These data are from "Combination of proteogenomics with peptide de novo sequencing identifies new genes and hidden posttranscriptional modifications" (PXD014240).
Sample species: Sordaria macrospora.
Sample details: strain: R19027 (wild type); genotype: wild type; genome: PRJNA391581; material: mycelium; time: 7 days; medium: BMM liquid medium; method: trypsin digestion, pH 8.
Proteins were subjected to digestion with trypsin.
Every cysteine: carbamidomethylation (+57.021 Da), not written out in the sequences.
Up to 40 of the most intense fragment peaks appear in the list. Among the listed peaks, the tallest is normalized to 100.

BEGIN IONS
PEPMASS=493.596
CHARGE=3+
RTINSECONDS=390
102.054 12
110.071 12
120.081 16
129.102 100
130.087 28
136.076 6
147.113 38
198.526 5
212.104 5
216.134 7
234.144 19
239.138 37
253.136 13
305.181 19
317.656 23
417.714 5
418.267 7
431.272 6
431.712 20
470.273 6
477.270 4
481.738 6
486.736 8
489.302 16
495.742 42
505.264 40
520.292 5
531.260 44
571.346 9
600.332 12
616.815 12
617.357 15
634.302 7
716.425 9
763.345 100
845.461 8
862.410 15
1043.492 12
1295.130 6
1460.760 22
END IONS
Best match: NRPHEEVQAIASK (almost certain)
Modified residues: none
Monoisotopic mass: 1477.7637 Da
Intensity explained: 81%
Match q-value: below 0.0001
Protein's organism: Sordaria macrospora
Observed mass: 1477.766 Da
Termini: one end was not made by the enzyme
Order not shown by the fragments: N1-H4
Annotated peaks:
102.05 → immonium E
110.07 → immonium H
129.10 → y1-H2O
130.09 → y1-NH3
147.11 → y1
216.13 → y2-H2O
234.14 → y2
253.14 → b4 2+
305.18 → y3
317.66 → b5 2+
418.27 → y4
431.71 → b7 2+
477.27 → a4
486.74 → b8-H2O 2+
489.30 → y5
495.74 → b8 2+
505.26 → b4
531.26 → b9 2+
600.33 → y6-NH3
617.36 → y6
634.30 → b5
716.43 → y7
763.35 → b6
845.46 → y8
862.41 → b7
1043.49 → b9-H2O